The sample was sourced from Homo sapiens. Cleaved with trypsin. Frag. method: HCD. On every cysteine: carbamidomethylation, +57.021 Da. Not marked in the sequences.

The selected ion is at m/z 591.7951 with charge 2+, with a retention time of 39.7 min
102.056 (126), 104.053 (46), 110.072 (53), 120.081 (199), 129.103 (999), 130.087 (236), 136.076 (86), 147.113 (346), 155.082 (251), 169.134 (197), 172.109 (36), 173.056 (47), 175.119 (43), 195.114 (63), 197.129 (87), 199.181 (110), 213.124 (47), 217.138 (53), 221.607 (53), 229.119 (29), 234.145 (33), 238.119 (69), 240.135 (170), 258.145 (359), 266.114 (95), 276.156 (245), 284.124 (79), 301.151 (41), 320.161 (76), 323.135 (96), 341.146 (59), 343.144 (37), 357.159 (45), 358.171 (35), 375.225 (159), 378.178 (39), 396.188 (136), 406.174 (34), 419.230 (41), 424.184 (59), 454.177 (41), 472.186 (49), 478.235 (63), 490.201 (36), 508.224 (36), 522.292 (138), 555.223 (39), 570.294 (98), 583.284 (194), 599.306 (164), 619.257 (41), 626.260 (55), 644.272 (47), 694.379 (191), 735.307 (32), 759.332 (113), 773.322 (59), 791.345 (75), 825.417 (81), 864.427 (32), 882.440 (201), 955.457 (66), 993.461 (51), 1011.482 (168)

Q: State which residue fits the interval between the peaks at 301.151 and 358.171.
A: Difference 57.020, in line with glycine (G) (residue mass 57.021).

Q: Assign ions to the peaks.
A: 147.113 y1 +K, 276.156 y2 +E, 375.225 y3 +V, 522.292 y4 +F, 694.379 y6 +TA, 825.417 y7 +M, 882.440 y8 +G, 1011.482 y9 +E, 172.109 b1 +(carb)-K, 301.151 b2 +E, 358.171 b3 +G, 129.103 y1-H2O, 130.087 y1-NH3, 258.145 y2-H2O, 864.427 y8-H2O, 284.124 b2-NH3, 341.146 b3-NH3, 472.186 b4-NH3, 644.272 b6-NH3, 791.345 b7-NH3, 583.284 parent-NH3²⁺, 229.119 internal VE, 320.161 internal TAF, 419.230 internal TAFV, 102.056 E immonium, 104.053 M immonium, 120.081 F immonium

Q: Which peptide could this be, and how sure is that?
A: (carb)-KEGMTAFVEK
P(correct): 0.99

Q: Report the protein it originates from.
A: Enoyl-CoA hydratase, mitochondrial (ECHS1, P30084), residues 273 to 282.

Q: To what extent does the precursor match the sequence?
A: m/z (calc) = 591.7948; error = +0.5 ppm.